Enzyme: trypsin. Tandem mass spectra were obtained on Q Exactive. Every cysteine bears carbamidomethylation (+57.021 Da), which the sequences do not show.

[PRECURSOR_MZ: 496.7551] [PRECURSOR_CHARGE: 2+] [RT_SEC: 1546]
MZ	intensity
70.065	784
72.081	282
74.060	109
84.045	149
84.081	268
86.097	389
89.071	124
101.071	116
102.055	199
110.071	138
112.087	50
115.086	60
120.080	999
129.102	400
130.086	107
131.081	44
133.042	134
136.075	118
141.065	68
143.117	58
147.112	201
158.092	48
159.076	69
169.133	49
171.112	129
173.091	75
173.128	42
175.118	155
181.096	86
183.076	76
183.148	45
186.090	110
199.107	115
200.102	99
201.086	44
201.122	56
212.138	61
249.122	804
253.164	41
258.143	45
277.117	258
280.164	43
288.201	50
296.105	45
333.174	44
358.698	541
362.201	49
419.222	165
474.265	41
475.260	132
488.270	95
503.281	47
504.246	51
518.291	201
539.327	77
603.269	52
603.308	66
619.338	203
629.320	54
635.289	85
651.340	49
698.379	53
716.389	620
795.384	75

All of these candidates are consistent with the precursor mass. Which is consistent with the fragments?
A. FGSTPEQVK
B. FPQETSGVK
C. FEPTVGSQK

Option: C; peptide: FEPTVGSQK. Matched b and y ions: 2 for A, 2 for B and 8 for C.

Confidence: 99%
Fragment assignments:
* 70.065 = imm(P)
* 72.081 = imm(V)
* 74.060 = imm(T)
* 84.045 = imm(E-18)
* 84.081 = imm(K-17)
* 101.071 = imm(Q)
* 102.055 = imm(E)
* 120.080 = imm(F)
* 129.102 = y1-18
* 130.086 = y1-17
* 147.112 = y1
* 171.112 = PT-28 internal
* 173.128 = TV-28 internal
* 181.096 = PT-18 internal
* 199.107 = PT internal
* 201.122 = TV internal
* 249.122 = a2
* 258.143 = y2-17
* 277.117 = b2
* 358.698 = y7^2+
* 362.201 = y3
* 419.222 = y4
* 518.291 = y5
* 619.338 = y6
* 698.379 = y7-18
* 716.389 = y7